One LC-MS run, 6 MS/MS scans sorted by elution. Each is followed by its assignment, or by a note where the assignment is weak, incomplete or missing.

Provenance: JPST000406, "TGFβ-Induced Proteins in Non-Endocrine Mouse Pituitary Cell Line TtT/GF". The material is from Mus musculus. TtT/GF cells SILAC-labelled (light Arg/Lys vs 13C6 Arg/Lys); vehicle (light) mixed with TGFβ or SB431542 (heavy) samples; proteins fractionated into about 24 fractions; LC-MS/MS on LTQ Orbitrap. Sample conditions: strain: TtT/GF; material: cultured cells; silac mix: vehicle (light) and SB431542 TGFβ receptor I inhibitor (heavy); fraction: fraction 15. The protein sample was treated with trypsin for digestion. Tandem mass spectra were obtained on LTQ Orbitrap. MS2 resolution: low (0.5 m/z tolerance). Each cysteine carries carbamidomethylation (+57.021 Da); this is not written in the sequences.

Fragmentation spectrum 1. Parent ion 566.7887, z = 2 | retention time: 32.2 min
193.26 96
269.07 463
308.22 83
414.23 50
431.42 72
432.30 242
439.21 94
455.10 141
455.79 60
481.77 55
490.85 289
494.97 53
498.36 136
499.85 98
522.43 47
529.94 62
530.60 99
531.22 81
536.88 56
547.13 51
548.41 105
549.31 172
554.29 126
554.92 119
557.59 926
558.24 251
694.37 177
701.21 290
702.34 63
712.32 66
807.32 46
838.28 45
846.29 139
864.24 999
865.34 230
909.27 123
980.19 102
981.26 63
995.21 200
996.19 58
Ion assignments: 432.30 y4, 547.13 y5 +D, 694.37 y6 +F, 807.32 y7 +L, 864.24 y8 +G, 995.21 y9 +M, 498.36 y9++, 269.07 b2 +HM, 439.21 b4 +GL, 701.21 b6 +FD, 838.28 b7 +H, 909.27 b8 +A, 455.10 b8++, 980.19 b9 +A, 490.85 b9++, 414.23 y4-H2O, 846.29 y8-H2O, 308.22 b3-H2O, 557.59 parent-H2O++, 702.34 b6 M+1, 865.34 y8 M+1, 981.26 b9 M+1, 996.19 y9 M+1
Possible sequences:
1. HMGLFDHAAK[+6.0201], probability 99%

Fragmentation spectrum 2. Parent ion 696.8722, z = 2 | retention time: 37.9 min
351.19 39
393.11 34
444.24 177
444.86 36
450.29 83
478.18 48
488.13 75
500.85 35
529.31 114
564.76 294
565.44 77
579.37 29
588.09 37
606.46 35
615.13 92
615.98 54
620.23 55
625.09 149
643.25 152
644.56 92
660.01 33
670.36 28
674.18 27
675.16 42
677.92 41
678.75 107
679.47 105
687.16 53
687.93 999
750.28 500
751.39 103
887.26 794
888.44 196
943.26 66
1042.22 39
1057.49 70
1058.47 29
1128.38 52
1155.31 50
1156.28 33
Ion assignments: 351.19 y3 +LGR[+6.0201], 450.29 y4 +V, 579.37 y5 +E, 750.28 y7 +GN, 887.26 y8 +H, 444.24 y8++, 500.85 y9++ +I, 1057.49 y10 +G, 529.31 y10++, 1128.38 y11 +A, 564.76 y11++, 393.11 b4, 643.25 b6 +IH, 943.26 b9 +GNE, 1042.22 b10 +V, 1155.31 b11 +L, 675.16 y6-H2O, 488.13 b5-H2O, 625.09 b6-H2O, 478.18 a5, 615.13 y12++ or a6, 687.93 parent-H2O++, 751.39 y7 M+1, 888.44 y8 M+1, 1058.47 y10 M+1, 1156.28 b11 M+1
Possible sequences:
1. YTAGIHGNEVLGR[+6.0201], probability 99%

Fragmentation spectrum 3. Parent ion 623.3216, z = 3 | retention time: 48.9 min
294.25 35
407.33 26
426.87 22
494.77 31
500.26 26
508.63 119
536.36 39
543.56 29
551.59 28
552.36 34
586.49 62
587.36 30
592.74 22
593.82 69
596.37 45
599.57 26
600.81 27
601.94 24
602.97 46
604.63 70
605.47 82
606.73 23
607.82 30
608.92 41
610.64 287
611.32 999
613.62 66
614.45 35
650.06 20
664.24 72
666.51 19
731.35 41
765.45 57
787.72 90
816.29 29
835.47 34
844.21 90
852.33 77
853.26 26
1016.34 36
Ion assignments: 294.25 y2 +LR[+6.0201], 407.33 y3 +L, 536.36 y4 +E, 664.24 y5 +Q, 765.45 y6 +T, 852.33 y7 +S, 426.87 y7++, 608.92 y10++ +SNY, 1016.34 b8, 552.36 b9++ +S, 602.97 b10++ +T, 731.35 b12++ +QE, 787.72 b13++ +L, 844.21 b14++ +L, 508.63 b8++ or y8++
Possible sequences:
1. IIQHCSNYSTQELLR[+6.0201], probability 99%

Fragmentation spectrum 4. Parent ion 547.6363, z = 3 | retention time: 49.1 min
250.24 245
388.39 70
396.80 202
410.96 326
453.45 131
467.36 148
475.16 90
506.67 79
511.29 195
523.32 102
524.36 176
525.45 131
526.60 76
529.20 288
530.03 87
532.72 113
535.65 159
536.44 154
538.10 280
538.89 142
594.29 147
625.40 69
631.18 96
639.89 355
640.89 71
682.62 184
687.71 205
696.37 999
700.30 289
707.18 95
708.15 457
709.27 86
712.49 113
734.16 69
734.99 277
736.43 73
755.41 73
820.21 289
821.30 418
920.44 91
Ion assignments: 250.24 y2 +PK[+6.0201], 594.29 y5 +CAI, 708.15 y6 +N, 821.30 y7 +I, 920.44 y8 +V, 700.30 y12++, 820.21 b7, 524.36 b9++ +IN, 639.89 b11++ +CA, 696.37 b12++ +I, 755.41 y13-H2O++, 410.96 y7++ or b7++, 467.36 b8++ or y12+++, 709.27 y6 M+1
Possible sequences:
1. IQDHQVVINCAIPK[+6.0201], probability 99%

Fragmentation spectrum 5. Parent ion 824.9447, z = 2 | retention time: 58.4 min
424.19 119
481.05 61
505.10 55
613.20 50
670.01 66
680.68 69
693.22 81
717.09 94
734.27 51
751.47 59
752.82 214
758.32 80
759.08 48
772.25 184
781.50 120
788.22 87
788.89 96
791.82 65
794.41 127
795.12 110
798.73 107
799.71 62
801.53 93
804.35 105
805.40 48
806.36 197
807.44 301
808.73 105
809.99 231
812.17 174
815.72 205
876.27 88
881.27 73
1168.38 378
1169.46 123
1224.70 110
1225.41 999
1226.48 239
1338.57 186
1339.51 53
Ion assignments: 693.22 y6, 1168.38 y10, 1225.41 y11 +G, 613.20 y11++, 1338.57 y12 +I, 670.01 y12++, 424.19 b5, 481.05 b6 +G, 505.10 y4-H2O, 804.35 y7-NH3, 815.72 parent-H2O++, 805.40 y7-NH3 M+1, 1169.46 y10 M+1, 1226.48 y11 M+1, 1339.51 y12 M+1
Possible sequences:
1. APAAIGPYSQAVQVDR[+6.0201], probability 60%

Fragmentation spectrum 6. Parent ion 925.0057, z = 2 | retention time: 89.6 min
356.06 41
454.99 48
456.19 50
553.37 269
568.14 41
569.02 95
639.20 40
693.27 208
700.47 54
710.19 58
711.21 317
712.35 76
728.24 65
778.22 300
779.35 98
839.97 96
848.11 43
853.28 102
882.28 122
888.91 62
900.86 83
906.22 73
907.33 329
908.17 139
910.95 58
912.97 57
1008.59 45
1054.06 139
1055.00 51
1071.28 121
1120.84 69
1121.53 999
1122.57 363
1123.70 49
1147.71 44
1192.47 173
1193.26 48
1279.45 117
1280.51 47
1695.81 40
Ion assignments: 553.37 y5, 778.22 y7 +PQ, 1121.53 y10 +PVF, 1192.47 y11 +A, 839.97 y16++, 728.24 b8, 1071.28 b11 +PVF, 907.33 y8-H2O, 639.20 b7-H2O, 710.19 b8-H2O, 711.21 b8-NH3, 906.22 b10-H2O, 1279.45 y12 or b13-NH3, 712.35 b8-NH3 M+1, 779.35 y7 M+1, 908.17 y8-H2O M+1, 1122.57 y10 M+1
Possible sequences:
1. GILDGNSAPVFPQPFGVK[+6.0201], probability 90%